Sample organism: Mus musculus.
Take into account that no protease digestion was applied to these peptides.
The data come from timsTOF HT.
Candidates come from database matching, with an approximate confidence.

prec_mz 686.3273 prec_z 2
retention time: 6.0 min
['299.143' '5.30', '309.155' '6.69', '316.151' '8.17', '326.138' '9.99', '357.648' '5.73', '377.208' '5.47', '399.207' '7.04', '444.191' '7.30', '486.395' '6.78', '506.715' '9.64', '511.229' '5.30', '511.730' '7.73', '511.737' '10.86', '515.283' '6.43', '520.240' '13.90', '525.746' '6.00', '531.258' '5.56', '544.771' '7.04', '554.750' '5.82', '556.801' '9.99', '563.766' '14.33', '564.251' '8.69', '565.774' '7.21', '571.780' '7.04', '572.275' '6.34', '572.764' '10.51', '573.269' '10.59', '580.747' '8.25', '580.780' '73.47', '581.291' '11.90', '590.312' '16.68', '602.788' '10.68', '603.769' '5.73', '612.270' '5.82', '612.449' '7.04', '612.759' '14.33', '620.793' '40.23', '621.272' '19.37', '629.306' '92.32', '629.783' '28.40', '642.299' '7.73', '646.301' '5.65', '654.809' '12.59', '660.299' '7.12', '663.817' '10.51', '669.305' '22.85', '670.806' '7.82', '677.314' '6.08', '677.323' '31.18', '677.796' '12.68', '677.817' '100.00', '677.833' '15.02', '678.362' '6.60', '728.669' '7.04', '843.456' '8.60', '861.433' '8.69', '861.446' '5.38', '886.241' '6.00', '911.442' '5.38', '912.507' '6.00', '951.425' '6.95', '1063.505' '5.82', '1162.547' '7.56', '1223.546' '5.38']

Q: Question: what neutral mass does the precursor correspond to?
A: 1370.640 Da, where the mass equals 2 times (m/z − 1.00728).

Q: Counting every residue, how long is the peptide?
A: 12 residues in total.

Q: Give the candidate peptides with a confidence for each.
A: NPPSDRDKESNI - 99%

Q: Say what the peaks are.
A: y5 at 590.312, y7 +RD at 861.446, y9 +SD at 1063.505, y10^2+ +P at 580.780, y11^2+ +P at 629.306, b3 +NPP at 309.155, b9^2+ at 520.240, b10^2+ +S at 563.766, b11^2+ +N at 620.793, y3-NH3 at 316.151, y10-H2O^2+ at 571.780, y10-NH3^2+ at 572.275, b9-H2O^2+ at 511.229, b9-NH3^2+ at 511.730, b10-H2O^2+ at 554.750, b11-NH3 at 1223.546, b11-NH3^2+ at 612.270, precursor-H2O^2+ at 677.323, precursor-NH3^2+ at 677.817

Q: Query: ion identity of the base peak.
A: m/z 677.817 is assigned as precursor-NH3^2+, that is, the whole peptide after loss of ammonia.